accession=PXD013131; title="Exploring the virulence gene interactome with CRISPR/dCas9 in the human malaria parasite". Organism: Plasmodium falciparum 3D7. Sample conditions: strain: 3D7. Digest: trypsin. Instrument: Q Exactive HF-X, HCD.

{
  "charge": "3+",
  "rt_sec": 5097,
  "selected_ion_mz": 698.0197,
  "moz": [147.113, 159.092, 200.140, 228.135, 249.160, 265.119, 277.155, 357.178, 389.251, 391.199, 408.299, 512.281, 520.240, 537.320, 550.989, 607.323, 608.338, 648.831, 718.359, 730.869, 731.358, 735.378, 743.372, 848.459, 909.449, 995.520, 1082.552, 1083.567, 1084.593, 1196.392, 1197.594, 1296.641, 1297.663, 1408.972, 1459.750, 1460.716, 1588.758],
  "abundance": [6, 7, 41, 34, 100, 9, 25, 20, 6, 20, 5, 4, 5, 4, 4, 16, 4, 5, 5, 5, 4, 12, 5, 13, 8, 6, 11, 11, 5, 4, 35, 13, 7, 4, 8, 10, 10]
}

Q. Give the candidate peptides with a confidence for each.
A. YINIEYVDSFLQSMNKK
Certainty: confident

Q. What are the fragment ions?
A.
147.113  y1
200.140  IN-CO internal
228.135  IN internal
249.160  a2
277.155  b2
357.178  NIE internal
389.251  y3
391.199  b3
520.240  NIEY internal
607.323  y5
648.831  y11 2+
718.359  y6-NH3
735.378  y6
848.459  y7
995.520  y8
1082.552  y9
1197.594  y10
1296.641  y11
1459.750  y12
1588.758  y13

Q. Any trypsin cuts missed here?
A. The count is 1, after K16.